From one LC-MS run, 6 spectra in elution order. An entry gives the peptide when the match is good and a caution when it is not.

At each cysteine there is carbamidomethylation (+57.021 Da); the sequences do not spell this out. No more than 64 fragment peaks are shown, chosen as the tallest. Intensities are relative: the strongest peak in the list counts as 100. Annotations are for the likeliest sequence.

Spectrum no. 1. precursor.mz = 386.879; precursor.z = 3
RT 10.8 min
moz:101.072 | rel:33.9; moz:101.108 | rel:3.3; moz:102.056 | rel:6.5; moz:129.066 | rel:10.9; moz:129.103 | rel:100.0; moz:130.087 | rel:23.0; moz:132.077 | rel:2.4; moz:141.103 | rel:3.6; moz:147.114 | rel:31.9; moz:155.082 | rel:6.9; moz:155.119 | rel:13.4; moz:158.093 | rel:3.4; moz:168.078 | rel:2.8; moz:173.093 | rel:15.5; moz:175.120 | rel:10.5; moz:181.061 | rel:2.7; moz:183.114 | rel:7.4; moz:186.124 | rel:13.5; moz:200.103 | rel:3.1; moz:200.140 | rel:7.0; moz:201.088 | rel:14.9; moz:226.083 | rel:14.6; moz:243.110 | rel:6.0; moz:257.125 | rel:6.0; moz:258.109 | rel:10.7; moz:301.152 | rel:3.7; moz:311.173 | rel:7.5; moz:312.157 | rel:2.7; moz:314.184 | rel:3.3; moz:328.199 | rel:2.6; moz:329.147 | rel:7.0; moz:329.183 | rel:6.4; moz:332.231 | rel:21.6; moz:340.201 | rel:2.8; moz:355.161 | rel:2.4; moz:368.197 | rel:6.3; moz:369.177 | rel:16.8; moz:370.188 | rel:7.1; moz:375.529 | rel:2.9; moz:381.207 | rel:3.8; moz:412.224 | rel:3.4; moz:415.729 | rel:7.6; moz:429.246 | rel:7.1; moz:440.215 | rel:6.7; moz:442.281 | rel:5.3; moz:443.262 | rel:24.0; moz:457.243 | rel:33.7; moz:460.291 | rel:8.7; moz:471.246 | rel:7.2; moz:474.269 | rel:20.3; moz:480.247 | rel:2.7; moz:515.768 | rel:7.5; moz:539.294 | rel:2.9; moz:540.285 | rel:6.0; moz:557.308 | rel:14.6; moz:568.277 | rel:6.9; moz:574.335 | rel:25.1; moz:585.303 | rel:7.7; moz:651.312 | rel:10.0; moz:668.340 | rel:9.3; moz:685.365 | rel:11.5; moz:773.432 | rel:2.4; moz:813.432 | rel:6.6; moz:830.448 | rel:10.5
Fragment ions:
y1 +K 147.114
y3 +GK 332.231
y4 +Q 460.291
y5 +N 574.335
y7 +AQ 773.432
y8 +G 830.448
y8++ 415.729
y9++ +E 480.247
y10++ +A 515.768
b2 +KA 200.140
b3 +E 329.183
b5 +GA 457.243
b6 +Q 585.303
y1-H2O 129.103
y1-NH3 130.087
y4-H2O 442.281
y4-NH3 443.262
y5-NH3 557.308
y6-NH3 685.365
y8-NH3 813.432
y9-H2O++ 471.246
b2-NH3 183.114
b3-H2O 311.173
b3-NH3 312.157
b4-H2O 368.197
b4-NH3 369.177
b5-NH3 440.215
b6-NH3 568.277
a1 101.108
a5 429.246
prec-NH3+++ 381.207
internal GA 129.066
internal AE-CO 173.093
internal GK 186.124
internal AQ 200.103
internal AE 201.088
internal QN 243.110
internal GAQ 257.125
internal AEG 258.109
internal QGK 314.184
internal AEGA 329.147
imm Q 101.072
imm E 102.056
Possible identities:
* KAEGAQNQGKK	probable
Explained intensity: 81%
Cleavages seen: 9 of 10
Protein's organism: Homo sapiens
Precursor neutral mass: 1157.615 Da
Residues the ladder does not order: G9-K10

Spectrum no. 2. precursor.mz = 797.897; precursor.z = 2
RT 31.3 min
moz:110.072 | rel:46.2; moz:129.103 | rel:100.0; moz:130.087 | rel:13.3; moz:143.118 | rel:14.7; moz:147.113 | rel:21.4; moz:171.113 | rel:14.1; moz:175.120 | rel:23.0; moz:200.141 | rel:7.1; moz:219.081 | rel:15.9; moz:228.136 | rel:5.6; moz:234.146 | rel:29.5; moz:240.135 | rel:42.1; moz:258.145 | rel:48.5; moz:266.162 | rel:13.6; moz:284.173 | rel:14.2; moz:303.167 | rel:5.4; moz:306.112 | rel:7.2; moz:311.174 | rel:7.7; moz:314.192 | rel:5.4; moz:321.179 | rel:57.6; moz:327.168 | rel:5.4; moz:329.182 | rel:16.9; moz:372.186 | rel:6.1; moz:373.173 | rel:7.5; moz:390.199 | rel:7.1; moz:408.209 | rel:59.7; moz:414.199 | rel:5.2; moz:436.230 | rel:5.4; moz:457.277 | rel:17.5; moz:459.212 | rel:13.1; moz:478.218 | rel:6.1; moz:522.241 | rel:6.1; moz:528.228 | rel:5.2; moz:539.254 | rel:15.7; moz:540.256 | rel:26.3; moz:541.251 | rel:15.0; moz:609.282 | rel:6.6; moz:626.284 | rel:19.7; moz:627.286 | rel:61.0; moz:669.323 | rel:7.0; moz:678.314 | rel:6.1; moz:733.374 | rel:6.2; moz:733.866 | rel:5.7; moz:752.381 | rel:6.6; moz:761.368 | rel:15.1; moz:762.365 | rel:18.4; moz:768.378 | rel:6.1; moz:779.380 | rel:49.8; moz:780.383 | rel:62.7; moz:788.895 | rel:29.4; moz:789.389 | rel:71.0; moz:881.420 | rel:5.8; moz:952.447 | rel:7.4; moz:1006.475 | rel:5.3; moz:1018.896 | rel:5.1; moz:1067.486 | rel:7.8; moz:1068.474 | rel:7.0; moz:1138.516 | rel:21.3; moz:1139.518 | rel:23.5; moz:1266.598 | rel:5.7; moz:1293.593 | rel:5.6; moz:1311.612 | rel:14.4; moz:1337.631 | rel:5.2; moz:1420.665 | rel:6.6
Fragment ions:
y1 +K 147.113
y2 +H 284.173
y6 752.381
y7 +E 881.420
y8 +A 952.447
y9 +D 1067.486
y10 +A 1138.516
y11 +K 1266.598
y12 +A 1337.631
y12++ 669.323
y13++ +K 733.374
b2 +EK 258.145
b3 +A 329.182
b4 +K 457.277
b9 1006.475
b12 +YAA 1311.612
y1-H2O 129.103
y1-NH3 130.087
y2-H2O 266.162
b2-H2O 240.135
b3-H2O 311.174
b12-H2O 1293.593
prec-H2O++ 788.895
prec-NH3++ 789.389
imm H 110.072
y10 M+1 1139.518
Possible identities:
* EKAKADAEYYAAHK	confident
Explained intensity: 47%
Cleavages seen: 11 of 13
Protein's organism: Homo sapiens
Precursor neutral mass: 1593.779 Da
Residues the ladder does not order: Y10-A12

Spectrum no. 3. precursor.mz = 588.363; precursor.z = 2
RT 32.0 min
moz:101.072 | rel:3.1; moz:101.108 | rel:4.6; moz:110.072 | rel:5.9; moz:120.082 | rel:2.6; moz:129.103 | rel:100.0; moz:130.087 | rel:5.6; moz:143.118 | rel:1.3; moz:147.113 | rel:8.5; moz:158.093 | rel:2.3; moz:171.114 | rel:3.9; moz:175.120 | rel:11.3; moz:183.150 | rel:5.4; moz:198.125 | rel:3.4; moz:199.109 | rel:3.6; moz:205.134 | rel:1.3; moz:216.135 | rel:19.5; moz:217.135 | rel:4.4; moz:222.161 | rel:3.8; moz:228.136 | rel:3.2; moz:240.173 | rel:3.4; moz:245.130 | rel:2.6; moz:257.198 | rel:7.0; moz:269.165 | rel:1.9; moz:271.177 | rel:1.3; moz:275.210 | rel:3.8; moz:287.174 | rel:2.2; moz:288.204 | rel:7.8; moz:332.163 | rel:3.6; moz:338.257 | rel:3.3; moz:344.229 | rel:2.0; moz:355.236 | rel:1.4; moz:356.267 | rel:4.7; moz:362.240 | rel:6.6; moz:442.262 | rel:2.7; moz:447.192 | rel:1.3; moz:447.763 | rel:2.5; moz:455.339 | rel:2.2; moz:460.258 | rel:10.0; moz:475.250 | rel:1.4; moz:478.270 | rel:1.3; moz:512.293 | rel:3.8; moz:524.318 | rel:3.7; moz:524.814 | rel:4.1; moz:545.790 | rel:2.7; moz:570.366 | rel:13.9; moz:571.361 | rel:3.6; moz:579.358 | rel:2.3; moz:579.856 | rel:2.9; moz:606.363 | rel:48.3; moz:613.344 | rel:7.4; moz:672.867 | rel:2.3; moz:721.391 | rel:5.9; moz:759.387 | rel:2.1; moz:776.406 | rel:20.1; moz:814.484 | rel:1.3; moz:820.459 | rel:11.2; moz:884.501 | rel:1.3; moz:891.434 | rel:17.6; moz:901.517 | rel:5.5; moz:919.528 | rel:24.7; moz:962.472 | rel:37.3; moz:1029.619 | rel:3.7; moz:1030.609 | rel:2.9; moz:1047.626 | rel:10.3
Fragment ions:
y1 +K 147.113
y2 +K 275.210
y3 +S 362.240
y5 +PF 606.363
y6 +D 721.391
y7 +V 820.459
y8 +V 919.528
y9 +K 1047.626
y9++ 524.318
b2 +KK 257.198
b3 +V 356.267
b4 +V 455.339
b5 +D 570.366
b7 +PF 814.484
b8 +S 901.517
b9 +K 1029.619
y1-H2O 129.103
y1-NH3 130.087
y3-H2O 344.229
y9-NH3 1030.609
b2-NH3 240.173
b3-H2O 338.257
b8-NH3 884.501
b8-H2O++ 442.262
a1 101.108
prec-H2O++ 579.358
prec-NH3++ 579.856
internal PF-CO 217.135
internal PF 245.130
internal PFS 332.163
internal DPFS 447.192
internal PFSK 460.258
imm F 120.082
y9++ M+1 524.814
Possible identities:
* KKVVDPFSKK	confident
Explained intensity: 63%
Cleavages seen: 8 of 9
Protein's organism: Homo sapiens
Precursor neutral mass: 1174.711 Da
Residues the ladder does not order: P6-F7
Looks chimeric with: SKADYTSHLR/2 at m/z 589.31, with y1 175.120, b2 216.135, b3 287.174, y2 288.204, y4 512.293, y5 613.344, y6 776.406, y7 891.434, y8 962.472

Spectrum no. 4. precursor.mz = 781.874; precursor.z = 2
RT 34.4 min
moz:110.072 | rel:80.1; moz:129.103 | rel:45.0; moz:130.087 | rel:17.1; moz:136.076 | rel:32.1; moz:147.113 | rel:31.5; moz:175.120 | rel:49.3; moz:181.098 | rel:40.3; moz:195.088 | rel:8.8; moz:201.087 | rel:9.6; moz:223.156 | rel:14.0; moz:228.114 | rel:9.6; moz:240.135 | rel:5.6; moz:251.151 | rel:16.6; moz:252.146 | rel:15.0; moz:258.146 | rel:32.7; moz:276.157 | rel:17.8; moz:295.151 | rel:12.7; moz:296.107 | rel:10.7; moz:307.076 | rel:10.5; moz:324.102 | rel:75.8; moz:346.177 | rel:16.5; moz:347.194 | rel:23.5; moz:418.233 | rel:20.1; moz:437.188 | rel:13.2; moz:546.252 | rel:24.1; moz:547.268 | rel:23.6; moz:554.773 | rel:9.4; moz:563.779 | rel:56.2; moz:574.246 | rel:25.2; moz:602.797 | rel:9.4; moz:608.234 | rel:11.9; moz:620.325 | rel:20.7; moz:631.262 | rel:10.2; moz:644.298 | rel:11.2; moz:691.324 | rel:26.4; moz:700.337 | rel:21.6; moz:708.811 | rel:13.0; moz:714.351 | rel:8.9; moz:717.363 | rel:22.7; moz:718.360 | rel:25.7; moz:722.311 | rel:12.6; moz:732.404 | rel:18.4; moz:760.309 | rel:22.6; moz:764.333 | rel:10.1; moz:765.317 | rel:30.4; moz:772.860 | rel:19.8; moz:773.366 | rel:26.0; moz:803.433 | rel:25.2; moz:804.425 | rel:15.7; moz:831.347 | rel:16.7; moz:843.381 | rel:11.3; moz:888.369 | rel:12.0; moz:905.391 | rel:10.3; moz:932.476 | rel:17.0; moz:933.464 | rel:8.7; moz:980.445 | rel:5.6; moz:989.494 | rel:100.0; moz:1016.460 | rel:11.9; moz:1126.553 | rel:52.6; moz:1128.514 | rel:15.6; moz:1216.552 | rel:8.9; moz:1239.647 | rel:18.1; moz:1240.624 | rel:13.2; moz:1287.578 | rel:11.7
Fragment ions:
y1 +K 147.113
y2 +E 276.157
y3 +A 347.194
y4 +A 418.233
y5 +E 547.268
y8 +AGK 803.433
y9 +E 932.476
y10 +G 989.494
y11 +H 1126.553
y11++ 563.779
y12 +L 1239.647
y12++ 620.325
y13++ +C 700.337
b2 +YC 324.102
b3 +L 437.188
b4 +H 574.246
b5 +G 631.262
b6 +E 760.309
b7 +A 831.347
b8 +G 888.369
b9 +K 1016.460
b11 +EA 1216.552
b12 +A 1287.578
b12++ 644.298
b13++ +E 708.811
y1-H2O 129.103
y1-NH3 130.087
y2-H2O 258.146
y11-H2O++ 554.773
y13-H2O++ 691.324
a2 296.107
a4 546.252
prec-H2O++ 772.860
prec-NH3++ 773.366
internal HG 195.088
internal EA 201.087
internal LH-CO 223.156
internal LH 251.151
imm H 110.072
imm Y 136.076
Possible identities:
* YCLHGEAGKEAAEK	confident
Explained intensity: 73%
Cleavages seen: 13 of 13
Protein's organism: Homo sapiens
Precursor neutral mass: 1561.733 Da
Residues the ladder does not order: none

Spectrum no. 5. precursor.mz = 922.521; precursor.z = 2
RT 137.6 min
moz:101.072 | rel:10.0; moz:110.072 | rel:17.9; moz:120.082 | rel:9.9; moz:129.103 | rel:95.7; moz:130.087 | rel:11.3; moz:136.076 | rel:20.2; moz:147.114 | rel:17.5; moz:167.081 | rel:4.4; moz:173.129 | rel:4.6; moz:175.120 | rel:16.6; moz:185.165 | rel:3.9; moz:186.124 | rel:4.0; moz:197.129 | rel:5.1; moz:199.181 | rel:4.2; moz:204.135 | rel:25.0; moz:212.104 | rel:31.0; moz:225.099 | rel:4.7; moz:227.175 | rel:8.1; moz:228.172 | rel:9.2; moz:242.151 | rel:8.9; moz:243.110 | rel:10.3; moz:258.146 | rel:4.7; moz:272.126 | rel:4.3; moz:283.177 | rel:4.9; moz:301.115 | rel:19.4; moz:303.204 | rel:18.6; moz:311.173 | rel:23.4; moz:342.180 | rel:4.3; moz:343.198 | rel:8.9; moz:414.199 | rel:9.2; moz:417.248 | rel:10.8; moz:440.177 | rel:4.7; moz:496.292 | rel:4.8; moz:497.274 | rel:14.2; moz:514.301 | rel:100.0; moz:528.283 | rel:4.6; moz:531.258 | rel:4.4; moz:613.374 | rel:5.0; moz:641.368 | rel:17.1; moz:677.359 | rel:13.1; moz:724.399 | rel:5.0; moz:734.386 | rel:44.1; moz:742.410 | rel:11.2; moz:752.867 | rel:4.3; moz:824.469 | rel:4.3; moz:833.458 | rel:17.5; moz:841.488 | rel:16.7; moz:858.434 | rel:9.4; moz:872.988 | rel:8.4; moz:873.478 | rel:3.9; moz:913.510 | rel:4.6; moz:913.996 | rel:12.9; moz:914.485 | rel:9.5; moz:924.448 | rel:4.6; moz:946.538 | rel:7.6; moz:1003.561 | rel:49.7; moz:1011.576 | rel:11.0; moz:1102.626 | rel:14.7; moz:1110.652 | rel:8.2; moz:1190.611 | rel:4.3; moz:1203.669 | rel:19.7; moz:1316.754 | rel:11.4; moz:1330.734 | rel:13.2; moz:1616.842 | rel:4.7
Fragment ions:
y1 +K 147.114
y2 +G 204.135
y3 +V 303.204
y4 +N 417.248
y5 +P 514.301
y6 +Y 677.359
y7 +G 734.386
y8 +V 833.458
y9 +L 946.538
y10 +G 1003.561
y11 +V 1102.626
y12 +T 1203.669
y13 +L 1316.754
y16 +DGQ 1616.842
y17++ +K 872.988
b2 +VK 228.172
b3 +D 343.198
b5 +GQ 528.283
b6 +L 641.368
b7 +T 742.410
b8 +V 841.488
b10 +GL 1011.576
b11 +V 1110.652
b13 +GY 1330.734
y1-H2O 129.103
y1-NH3 130.087
y2-H2O 186.124
y5-NH3 497.274
b7-H2O 724.399
a6 613.374
prec-H2O++ 913.510
prec-NH3++ 913.996
internal PN 212.104
internal QL 242.151
internal TVG 258.146
internal DGQ 301.115
internal PNV 311.173
internal DGQL 414.199
imm Q 101.072
imm Y 136.076
Possible identities:
* VKDGQLTVGLVGYPNVGK	confident
Explained intensity: 83%
Cleavages seen: 16 of 17
Protein's organism: Homo sapiens
Precursor neutral mass: 1843.027 Da
Residues the ladder does not order: G4-Q5

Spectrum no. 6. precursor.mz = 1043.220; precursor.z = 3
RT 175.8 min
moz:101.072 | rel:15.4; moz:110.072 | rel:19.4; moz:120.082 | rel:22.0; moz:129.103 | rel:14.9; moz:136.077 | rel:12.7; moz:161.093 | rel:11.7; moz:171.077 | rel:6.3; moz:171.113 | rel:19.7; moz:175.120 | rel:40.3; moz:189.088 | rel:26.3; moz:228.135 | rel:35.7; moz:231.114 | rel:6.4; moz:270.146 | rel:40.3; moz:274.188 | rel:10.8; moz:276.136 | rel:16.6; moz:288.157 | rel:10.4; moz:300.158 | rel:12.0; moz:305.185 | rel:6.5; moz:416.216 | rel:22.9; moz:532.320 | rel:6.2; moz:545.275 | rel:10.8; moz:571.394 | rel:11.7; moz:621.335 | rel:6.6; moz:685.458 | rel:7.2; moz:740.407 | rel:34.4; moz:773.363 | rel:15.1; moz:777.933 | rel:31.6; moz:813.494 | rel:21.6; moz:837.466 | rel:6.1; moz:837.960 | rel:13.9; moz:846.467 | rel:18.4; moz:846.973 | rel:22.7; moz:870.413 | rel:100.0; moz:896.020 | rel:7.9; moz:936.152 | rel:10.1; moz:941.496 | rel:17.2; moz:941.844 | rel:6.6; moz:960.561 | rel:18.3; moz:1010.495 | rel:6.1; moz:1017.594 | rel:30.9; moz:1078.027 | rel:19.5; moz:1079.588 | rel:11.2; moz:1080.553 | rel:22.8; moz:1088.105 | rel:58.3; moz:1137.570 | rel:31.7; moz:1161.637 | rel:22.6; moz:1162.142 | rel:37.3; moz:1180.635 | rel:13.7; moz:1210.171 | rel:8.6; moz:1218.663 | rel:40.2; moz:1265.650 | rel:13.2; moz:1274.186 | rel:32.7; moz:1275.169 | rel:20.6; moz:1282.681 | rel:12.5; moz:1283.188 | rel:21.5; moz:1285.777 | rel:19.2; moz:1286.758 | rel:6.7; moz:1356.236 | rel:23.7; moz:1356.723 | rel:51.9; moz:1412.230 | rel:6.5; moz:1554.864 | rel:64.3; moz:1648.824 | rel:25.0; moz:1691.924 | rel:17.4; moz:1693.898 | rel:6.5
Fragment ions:
y1 +R 175.120
y4 +QTK 532.320
y11 1285.777
y14 +PGD 1554.864
y14++ 777.933
y15 +H 1691.924
y15++ 846.467
y20++ 1088.105
y21++ +F 1161.637
y22++ +N 1218.663
y23++ +Q 1282.681
y24++ +F 1356.236
b2 +TS 189.088
b3 +V 288.157
b4 +Q 416.216
y15-H2O++ 837.466
y15-NH3++ 837.960
y20-NH3++ 1079.588
y23-NH3++ 1274.186
b2-H2O 171.077
b3-H2O 270.146
b5-H2O 545.275
a2 161.093
internal AV 171.113
internal VQ 228.135
internal QF 276.136
imm Q 101.072
imm H 110.072
imm F 120.082
y15++ M+1 846.973
y21++ M+1 1162.142
y23++ M+1 1283.188
Possible identities:
* TSVQFQNFSPTVVHPGDLQTQLAVQTKR via the M+1 peak	likely
* TSVQFQ(deam)NFSPTVVHPGDLQTQLAVQTKR	unlikely
Either deamidation, or the instrument picked a heavier isotope.
Protein's organism: Homo sapiens
Precursor neutral mass: 3126.638 Da (M+1 peak)

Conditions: Sample from Homo sapiens. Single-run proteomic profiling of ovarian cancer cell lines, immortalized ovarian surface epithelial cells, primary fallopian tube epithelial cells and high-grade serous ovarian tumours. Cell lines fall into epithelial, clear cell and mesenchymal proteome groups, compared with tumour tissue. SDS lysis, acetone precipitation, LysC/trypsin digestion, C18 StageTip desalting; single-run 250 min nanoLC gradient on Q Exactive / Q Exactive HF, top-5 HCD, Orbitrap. The sample: material: cell line; strain: IOSE397. The enzyme used for digestion was trypsin. Fragmented using HCD.